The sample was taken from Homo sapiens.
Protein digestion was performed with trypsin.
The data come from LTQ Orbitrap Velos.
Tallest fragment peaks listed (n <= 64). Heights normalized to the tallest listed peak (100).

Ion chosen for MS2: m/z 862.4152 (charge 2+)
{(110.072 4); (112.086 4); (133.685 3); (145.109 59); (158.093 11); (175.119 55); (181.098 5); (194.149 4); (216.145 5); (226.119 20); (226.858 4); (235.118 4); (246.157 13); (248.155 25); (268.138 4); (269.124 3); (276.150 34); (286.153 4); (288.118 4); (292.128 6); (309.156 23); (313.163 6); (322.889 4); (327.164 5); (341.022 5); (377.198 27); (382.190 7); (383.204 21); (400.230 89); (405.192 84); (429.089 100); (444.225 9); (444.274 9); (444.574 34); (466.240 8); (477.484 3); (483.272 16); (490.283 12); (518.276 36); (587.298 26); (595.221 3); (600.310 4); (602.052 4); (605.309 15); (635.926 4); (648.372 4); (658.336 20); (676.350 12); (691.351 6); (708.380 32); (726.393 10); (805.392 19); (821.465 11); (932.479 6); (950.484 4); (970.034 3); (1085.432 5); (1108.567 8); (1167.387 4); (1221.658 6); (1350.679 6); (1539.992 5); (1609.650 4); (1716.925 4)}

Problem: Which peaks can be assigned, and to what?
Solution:
175.119,y1 +R
400.230,y3 +PQ
276.150,b1 +[iTRAQ4plex]-M
405.192,b2 +E
518.276,b3 +I
605.309,b4 +S
676.350,b5 +A
805.392,b6 +E
158.093,y1-NH3
286.153,y2-NH3
383.204,y3-NH3
483.272,y4-H3PO4
708.380,y6-H3PO4
821.465,y7-H3PO4
1108.567,y10-H3PO4
1221.658,y11-H3PO4
587.298,b4-H2O
658.336,b5-H2O
248.155,a1
377.198,a2
490.283,a3
226.119,internal-PQ
288.118,internal-SAE
112.086,R-NH3 immonium
145.109,intact tag

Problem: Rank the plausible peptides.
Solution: [iTRAQ4plex]-MEISAELPQT[Phospho]PQR [0.99]

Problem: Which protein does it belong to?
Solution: E3 ubiquitin-protein ligase UBR1 (UBR1, Q8IWV7), residues 12 to 24.

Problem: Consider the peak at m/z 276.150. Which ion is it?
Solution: m/z 276.150 is labelled b1, which refers to the first residue (M), charge 1+.

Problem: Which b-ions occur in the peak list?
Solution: b1, b2, b3, b4, b5 and b6.